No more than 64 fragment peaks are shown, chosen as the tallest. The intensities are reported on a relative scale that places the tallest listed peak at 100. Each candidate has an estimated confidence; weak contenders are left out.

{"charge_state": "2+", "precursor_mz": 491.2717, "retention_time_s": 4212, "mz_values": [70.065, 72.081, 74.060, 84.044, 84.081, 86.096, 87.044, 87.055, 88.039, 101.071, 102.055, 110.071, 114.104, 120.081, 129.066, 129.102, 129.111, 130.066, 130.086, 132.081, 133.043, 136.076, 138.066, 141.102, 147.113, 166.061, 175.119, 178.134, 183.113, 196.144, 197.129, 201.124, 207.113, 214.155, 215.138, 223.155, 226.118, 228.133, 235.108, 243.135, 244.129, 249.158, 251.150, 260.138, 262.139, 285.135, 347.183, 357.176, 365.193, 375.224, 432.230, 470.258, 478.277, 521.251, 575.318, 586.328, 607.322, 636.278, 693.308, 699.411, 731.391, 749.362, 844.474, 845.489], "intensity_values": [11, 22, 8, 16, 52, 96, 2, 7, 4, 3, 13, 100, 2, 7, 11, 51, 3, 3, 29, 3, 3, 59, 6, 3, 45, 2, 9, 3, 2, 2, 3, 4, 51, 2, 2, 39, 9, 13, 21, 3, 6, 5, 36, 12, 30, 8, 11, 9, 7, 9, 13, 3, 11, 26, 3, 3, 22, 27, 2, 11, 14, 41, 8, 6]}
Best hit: HLNLEIDK
Estimated probability: 99%
Chemical formula: C43H72N12O14
Matched intensity: 60%
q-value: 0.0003
Protein: Probable GTP-binding protein EngB (engB, A0ABD7CES0)
Neutral mass: 980.529 Da
Order not shown by the fragments: none
What each peak is:
147.113  y1
262.139  y2
375.224  y3
731.391  y6
844.474  y7
251.150  b2
365.193  b3
478.277  b4
607.322  b5
129.102  y1-H2O
130.086  y1-NH3
244.129  y2-H2O
347.183  b3-H2O
223.155  a2
215.138  internal LE-CO
228.133  internal LN
243.135  internal LE
357.176  internal NLE
470.258  internal LNLE
84.044  Imm-E-H2O
84.081  Imm-K-NH3
86.096  Imm-L/I
87.055  Imm-N
88.039  Imm-D
102.055  Imm-E
110.071  Imm-H

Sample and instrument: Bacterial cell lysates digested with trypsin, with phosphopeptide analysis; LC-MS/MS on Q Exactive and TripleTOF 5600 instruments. The digest was prepared with trypsin.